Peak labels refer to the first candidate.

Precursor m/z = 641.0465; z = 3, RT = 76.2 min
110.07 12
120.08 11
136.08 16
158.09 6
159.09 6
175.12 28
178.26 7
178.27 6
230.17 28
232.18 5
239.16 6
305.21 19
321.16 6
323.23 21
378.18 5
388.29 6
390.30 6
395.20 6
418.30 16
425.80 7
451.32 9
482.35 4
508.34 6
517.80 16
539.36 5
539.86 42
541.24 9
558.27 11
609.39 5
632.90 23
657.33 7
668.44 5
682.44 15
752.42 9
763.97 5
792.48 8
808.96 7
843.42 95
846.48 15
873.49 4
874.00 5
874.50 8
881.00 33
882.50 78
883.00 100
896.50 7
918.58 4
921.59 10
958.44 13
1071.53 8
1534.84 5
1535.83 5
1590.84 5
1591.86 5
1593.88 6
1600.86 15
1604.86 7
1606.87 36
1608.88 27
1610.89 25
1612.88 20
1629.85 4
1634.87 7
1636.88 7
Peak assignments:
| m/z | ion |
|---|---|
| 136.08 | immonium Y |
| 158.09 | y1-NH3 |
| 159.09 | immonium W |
| 175.12 | y1 |
| 305.21 | whole tag |
| 321.16 | y2-NH3 |
| 378.18 | y3-NH3 |
| 390.30 | a1 |
| 395.20 | y3 |
| 418.30 | b1 |
| 425.80 | b2^2 |
| 482.35 | b3^2 |
| 539.86 | b4^2 |
| 541.24 | y4-NH3 |
| 558.27 | y4 |
| 632.90 | b5^2 |
| 657.33 | y5 |
| 682.44 | b6^2 |
| 752.42 | y9^2 |
| 763.97 | b7^2 |
| 792.48 | b8^2 |
| 843.42 | y6 |
| 958.44 | y7 |
| 1071.53 | y8 |
Proposed peptide: [TMTpro]-LK[TMTpro]LDWVYGYR - secure
Modifications: a TMTpro tag on the N-terminus and a TMTpro tag on K2; Elemental formula: C80[13C]14H143N17[15N]4O21; Calculated mass: 1920.1118 Da; Intensity explained: 38%; Protein match: Echinoderm microtubule-associated protein-like 2 (Eml2, Q7TNG5); Protein positions: 55-64; Observed mass: 1920.118 Da; Residues whose order the peaks leave open: none

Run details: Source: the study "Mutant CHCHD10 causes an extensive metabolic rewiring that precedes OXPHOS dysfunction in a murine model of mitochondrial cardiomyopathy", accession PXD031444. Origin (species): Mus musculus. Sample conditions: material: heart. Proteins were digested with trypsin. Mass spectrometer: Orbitrap Fusion Lumos. Fragmentation method: HCD.